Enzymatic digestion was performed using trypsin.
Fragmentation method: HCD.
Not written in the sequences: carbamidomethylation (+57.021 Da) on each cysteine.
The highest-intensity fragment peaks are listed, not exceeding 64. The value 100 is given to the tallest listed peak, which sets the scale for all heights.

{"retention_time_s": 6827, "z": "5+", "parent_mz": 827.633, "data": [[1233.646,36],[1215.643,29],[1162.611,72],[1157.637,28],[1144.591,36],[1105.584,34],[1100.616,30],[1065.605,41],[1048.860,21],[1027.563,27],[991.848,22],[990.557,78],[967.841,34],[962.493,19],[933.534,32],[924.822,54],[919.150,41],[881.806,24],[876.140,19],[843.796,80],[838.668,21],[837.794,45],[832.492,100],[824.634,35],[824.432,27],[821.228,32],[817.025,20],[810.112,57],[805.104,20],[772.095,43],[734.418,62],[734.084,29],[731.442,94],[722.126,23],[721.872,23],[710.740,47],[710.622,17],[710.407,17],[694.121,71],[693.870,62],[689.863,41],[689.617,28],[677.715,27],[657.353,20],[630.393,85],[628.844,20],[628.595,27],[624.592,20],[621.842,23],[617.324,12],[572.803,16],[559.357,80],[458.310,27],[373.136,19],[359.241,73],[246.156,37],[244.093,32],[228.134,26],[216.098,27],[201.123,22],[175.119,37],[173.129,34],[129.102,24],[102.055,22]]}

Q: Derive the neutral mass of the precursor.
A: M = (m/z − 1.00728) × 5 = 4133.129 Da.

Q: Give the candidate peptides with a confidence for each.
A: SIDLKDKYKNIGAKLVQDVANNTNEEAGDGTTTATVLAR (99%)

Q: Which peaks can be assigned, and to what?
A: 832.492 = y8; 731.442 = y7; 630.393 = y6; 843.796 = b23^3+; 559.357 = y5; 990.557 = y10; 359.241 = y3; 1162.611 = y12; 734.418 = b20^3+ iso1; 810.112 = b22^3+; 924.822 = b25^3+; 772.095 = b21^3+; 246.156 = y2; 175.119 = y1; 1233.646 = y13; 1144.591 = y12-H2O; 173.129 = a2; 967.841 = b26^3+; 1105.584 = y11; 244.093 = QD internal; 933.534 = y9; 1100.616 = b20^2+; 1215.643 = y13-H2O; 734.084 = b20^3+; 1157.637 = b21^2+; 458.310 = y4; 216.098 = NT internal; 228.134 = NI internal; 881.806 = b24^3+; 201.123 = b2; 102.055 = immonium E; 1048.860 = b29^3+; 373.136 = NEE internal; 710.407 = b19^3+; 572.803 = y12-H2O^2+; 617.324 = y13^2+

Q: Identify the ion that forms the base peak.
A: At m/z 832.492: y8, corresponding to the last 8 residues (TTATVLAR), charge 1+.